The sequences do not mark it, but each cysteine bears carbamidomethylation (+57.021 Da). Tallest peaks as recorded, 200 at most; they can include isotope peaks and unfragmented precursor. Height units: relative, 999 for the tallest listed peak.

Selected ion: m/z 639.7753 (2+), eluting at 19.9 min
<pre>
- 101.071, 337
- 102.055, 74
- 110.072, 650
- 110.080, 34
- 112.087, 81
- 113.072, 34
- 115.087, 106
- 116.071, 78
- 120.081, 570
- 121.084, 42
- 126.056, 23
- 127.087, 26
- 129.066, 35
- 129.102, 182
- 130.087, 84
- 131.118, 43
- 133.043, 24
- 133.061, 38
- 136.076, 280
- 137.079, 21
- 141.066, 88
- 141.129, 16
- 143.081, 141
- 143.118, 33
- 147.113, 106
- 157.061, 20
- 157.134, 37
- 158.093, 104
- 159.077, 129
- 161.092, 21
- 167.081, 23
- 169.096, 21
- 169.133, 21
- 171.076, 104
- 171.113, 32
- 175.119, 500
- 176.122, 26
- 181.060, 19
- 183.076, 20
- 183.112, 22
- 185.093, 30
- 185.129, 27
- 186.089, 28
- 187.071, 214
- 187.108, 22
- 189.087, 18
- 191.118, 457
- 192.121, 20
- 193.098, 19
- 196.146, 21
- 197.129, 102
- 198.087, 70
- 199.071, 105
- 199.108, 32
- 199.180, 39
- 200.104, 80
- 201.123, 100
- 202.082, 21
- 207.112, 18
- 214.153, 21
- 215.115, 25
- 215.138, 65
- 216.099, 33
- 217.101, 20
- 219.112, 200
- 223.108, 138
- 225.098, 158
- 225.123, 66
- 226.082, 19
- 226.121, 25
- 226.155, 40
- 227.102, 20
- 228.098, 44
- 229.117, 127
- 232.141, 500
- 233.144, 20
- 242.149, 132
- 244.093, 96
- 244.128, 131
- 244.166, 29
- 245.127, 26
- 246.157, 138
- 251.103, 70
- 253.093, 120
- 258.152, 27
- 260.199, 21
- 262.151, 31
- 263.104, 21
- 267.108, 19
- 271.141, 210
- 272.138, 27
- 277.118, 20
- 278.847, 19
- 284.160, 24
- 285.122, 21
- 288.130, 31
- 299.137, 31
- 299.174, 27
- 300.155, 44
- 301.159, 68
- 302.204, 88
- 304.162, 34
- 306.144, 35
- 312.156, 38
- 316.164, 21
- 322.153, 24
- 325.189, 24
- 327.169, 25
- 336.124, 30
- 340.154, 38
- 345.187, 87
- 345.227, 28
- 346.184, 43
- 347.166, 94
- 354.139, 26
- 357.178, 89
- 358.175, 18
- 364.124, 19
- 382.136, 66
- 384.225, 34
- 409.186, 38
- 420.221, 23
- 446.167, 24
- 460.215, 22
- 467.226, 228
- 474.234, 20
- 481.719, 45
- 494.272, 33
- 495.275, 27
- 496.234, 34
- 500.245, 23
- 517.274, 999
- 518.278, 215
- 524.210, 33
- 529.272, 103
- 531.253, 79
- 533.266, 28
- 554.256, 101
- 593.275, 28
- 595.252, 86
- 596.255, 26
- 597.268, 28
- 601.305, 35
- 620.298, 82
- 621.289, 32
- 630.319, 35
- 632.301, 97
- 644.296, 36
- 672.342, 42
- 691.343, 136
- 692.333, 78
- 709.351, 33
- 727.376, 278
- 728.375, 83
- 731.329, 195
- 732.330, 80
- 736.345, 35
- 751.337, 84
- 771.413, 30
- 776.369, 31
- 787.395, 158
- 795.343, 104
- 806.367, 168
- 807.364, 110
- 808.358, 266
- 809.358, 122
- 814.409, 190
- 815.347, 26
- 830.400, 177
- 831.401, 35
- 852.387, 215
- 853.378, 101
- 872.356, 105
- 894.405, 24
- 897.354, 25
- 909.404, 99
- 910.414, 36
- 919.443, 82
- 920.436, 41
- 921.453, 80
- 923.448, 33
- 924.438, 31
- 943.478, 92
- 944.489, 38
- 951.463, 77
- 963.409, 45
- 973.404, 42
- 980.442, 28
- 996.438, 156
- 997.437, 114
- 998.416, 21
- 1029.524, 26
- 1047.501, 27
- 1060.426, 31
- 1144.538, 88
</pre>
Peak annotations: y(1) +R 175.119; y(2) +S 262.151; y(3) +M(+15.99) 409.186; y(4) +D 524.210; y(5) +A 595.252; y(8) +GGY 872.356; y(9) +T 973.404; y(10) +S 1060.426; b(2) +AF 219.112; b(3) +S 306.144; y(1)-17 158.093; y(2)-17 245.127; y(3)-64 345.187; y(4)-64 460.215; y(5)-64 531.253; y(7)-64 751.337; y(8)-64 808.358; y(9)-64 909.404; y(10)-64 996.438; b(3)-18 288.130; a(2) 191.118; imm. R-17 112.087; imm. F 120.081; imm. Y 136.076; imm. F+i 121.084; imm. Y+i 137.079; y(1)+i 176.122; a(2)+i 192.121; y(5)+i 596.255; y(8)-64+i 809.358; y(9)-64+i 910.414; y(10)-64+i 997.437
Proposed peptide: AFSTGGYADM(+15.99)SR, probability 99%
PTMs: oxidation on M10
Mass error: +1.1 ppm
Bonds covered: 8 of 11
Protein: Phospho-2-dehydro-3-deoxyheptonate aldolase (AroA, B7FRJ9)
Residues: 216-227
Taxon: Phaeodactylum tricornutum
Order not shown by the fragments: A1-F2, G5-Y7

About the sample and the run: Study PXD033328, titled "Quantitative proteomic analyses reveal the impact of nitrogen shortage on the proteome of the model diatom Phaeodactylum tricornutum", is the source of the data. Organism(s): Phaeodactylum tricornutum. Sample conditions: strain: Pt1 CCMP2561; material: cells; time: 7 days. The digest was prepared with trypsin. The mass spectrometer used was Q Exactive HF, with HCD as the fragmentation method.